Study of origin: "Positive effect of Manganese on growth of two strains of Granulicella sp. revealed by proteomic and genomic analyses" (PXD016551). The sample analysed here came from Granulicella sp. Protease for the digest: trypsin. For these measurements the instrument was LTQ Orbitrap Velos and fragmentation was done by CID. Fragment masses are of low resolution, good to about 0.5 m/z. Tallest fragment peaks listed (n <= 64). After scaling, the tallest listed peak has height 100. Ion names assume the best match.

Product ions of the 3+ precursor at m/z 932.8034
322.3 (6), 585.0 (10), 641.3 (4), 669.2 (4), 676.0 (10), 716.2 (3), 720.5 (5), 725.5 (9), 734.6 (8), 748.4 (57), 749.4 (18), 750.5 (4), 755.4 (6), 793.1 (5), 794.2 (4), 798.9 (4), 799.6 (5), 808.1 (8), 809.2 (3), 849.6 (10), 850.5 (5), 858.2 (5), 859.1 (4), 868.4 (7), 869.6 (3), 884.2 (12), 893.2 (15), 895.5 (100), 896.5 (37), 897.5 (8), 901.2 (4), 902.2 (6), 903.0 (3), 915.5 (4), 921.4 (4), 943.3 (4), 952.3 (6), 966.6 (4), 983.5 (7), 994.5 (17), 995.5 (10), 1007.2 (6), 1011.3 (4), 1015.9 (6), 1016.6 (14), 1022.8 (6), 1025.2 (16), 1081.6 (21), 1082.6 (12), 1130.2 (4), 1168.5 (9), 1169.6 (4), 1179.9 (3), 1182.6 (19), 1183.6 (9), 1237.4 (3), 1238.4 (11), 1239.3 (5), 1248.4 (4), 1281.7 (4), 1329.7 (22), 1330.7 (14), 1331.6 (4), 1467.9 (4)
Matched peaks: y2 322.3; b11 2+ 641.3; b12-H2O 2+ 676.0; b13-H2O 2+ or a6 725.5; b13 2+ 734.6; y6 748.4; y6 M+1 749.4; b14-H2O 2+ 798.9; b14 2+ 808.1; b15-H2O 2+ 849.6; b7 868.4; b7 M+1 869.6; b16-H2O 2+ 893.2; y7 895.5; y7 M+1 896.5; b16 2+ 902.2; b8 983.5; y8 994.5; y8 M+1 995.5; b18 2+ 1025.2; y9 1081.6; y9 M+1 1082.6; b20 2+ 1130.2; y10 1182.6; y10 M+1 1183.6; b22 2+ 1238.4; b11 1281.7; y11 1329.7; y11 M+1 1330.7
Peptide candidates:
1. LPQEREDN(deam)GLQSVFTSVFPITDFR: probable, 95%
Bond coverage: 11 of 23
Protein: DNA-directed RNA polymerase subunit beta (rpoB, A0A4Q0T5U3)
Stretches of unproven order: L1-D7, G9-Q11, S12-V13, P19-I20, T21-D22, F23-R24